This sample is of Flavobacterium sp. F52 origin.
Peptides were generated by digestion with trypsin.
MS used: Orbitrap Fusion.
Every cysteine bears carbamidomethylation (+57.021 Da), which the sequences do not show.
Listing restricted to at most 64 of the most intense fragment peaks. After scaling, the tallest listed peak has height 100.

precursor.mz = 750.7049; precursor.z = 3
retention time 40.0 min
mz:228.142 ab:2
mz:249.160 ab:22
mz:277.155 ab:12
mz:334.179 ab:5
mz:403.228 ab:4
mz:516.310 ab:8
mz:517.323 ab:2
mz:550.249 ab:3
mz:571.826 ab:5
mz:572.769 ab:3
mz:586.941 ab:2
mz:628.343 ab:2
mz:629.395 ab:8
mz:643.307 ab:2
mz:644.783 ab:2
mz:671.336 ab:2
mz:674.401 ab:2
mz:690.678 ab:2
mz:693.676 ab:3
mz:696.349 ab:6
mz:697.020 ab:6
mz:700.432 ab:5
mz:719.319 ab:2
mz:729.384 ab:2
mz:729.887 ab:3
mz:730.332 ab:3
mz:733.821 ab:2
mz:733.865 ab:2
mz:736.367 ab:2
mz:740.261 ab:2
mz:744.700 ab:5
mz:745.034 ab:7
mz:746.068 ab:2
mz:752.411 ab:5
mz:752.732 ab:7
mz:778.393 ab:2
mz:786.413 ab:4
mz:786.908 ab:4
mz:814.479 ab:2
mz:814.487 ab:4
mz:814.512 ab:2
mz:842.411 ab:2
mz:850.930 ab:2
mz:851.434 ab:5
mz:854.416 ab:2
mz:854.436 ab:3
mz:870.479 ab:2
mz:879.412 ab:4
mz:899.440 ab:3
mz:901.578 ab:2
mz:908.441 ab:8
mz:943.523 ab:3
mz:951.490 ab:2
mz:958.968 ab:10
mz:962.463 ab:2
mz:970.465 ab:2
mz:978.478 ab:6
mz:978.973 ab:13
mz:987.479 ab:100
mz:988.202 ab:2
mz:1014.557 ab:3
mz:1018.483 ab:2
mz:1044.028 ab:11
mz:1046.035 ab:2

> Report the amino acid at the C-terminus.
Lysine, i.e. K.

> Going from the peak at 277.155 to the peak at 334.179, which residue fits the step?
The peaks are 57.024 apart, matching glycine (G) with residue mass 57.021.

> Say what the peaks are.
mz,ion
403.228,y4
516.310,y5
629.395,y6
700.432,y7
814.479,y8
943.523,y9
1014.557,y10
571.826,y11++
729.384,y13++
786.413,y14++
850.930,y15++
908.441,y16++
958.968,y17++
987.479,y18++
1044.028,y19++
696.349,y19+++
277.155,b2
334.179,b3
550.249,b5
842.411,y15-NH3++
899.440,y16-H2O++
978.478,y18-H2O++
978.973,y18-NH3++
249.160,a2
744.700,parent-H2O+++
745.034,parent-NH3+++
786.908,y14++ M+1

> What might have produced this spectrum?
#1 YIGTDENWEKAENAIINAAK (prob. 99%)